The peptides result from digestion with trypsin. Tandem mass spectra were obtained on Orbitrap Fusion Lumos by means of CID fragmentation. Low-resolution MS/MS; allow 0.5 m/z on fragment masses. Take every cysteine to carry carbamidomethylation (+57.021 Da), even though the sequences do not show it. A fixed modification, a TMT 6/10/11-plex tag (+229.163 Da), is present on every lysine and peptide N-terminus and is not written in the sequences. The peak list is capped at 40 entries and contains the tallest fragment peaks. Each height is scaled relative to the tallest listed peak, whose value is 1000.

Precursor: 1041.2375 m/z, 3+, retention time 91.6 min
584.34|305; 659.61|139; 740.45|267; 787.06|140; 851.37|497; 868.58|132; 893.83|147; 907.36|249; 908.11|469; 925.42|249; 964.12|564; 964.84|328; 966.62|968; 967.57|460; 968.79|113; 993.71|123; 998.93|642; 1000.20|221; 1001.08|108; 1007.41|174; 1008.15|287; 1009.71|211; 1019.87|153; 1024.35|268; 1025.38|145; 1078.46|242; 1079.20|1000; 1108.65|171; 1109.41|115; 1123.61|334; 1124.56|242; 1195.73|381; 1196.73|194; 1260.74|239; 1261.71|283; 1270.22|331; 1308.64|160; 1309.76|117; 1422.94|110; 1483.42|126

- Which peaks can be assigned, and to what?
  584.34: y5
659.61: b10++
740.45: y7
787.06: b13++
851.37: b14++ or b5-NH3
868.58: b5
907.36: b15++ or b6-H2O
925.42: b6
964.12: b16++
966.62: y9
967.57: y9 13C
1000.20: y20++
1007.41: b17++ or b7-NH3
1078.46: b19++
1108.65: y11
1123.61: b8
1124.56: b8 13C
1195.73: y12
1196.73: y12 13C
1260.74: b9
1308.64: y13
1309.76: y13 13C

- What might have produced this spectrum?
  NLTYFGVVHGPSAQLLSAAPEGVPLAQR (99%)

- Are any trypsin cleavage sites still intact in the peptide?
  Missed sites: 0.

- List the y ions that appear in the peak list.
  y5, y7, y9, y11, y12, y13 and y20.

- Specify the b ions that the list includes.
  b5, b6, b8, b9, b10, b13, b16 and b19.